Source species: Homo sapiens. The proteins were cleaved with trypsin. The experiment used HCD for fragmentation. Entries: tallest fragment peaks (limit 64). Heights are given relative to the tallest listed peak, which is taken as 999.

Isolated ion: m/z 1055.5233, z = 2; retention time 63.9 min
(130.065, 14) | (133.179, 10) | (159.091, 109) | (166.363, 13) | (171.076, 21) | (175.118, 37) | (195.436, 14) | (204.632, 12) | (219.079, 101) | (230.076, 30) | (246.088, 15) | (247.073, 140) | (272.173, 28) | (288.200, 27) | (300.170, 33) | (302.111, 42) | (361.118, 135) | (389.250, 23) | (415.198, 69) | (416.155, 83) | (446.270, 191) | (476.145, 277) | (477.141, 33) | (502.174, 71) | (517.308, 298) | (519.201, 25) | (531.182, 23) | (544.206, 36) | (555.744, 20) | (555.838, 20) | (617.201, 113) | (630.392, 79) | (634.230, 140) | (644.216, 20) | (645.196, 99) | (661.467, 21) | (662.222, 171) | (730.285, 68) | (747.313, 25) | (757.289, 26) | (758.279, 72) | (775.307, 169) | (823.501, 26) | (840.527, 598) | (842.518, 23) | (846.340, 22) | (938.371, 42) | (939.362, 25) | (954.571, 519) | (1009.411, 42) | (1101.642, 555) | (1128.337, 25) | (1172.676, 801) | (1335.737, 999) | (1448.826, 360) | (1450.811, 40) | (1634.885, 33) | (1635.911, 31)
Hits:
- DMNDWLYAFNPLLAGTIR | almost certain, 99%
Monoisotopic mass: 2109.0353 Da
Error: -1.6 ppm
Explained intensity: 90%
From protein: Kinesin-like protein KIF1B (KIF1B, O60333)
Organism: Homo sapiens
Assignments:
  1335.74 y12
  1172.68 y11
  840.53 y8
  1101.64 y10
  954.57 y9
  1448.83 y13
  517.31 y5
  476.15 b4
  446.27 y4
  662.22 b5
  775.31 b6
  247.07 b2
  634.23 a5
  361.12 b3
  159.09 immonium W
  219.08 a2
  645.20 b5-NH3
  416.16 internal-NDW
  630.39 y6
  758.28 b6-NH3
  415.20 internal-DWL
  302.11 internal-DW
  938.37 b7
  1009.41 b8
  175.12 y1
  300.17 internal-WL
  1634.89 y14
  230.08 internal-ND
  272.17 internal-WL-CO
  288.20 y2
  757.29 b6-H2O
  823.50 y8-NH3
  747.31 a6
  389.25 y3
  644.22 b5-H2O
  246.09 internal-MN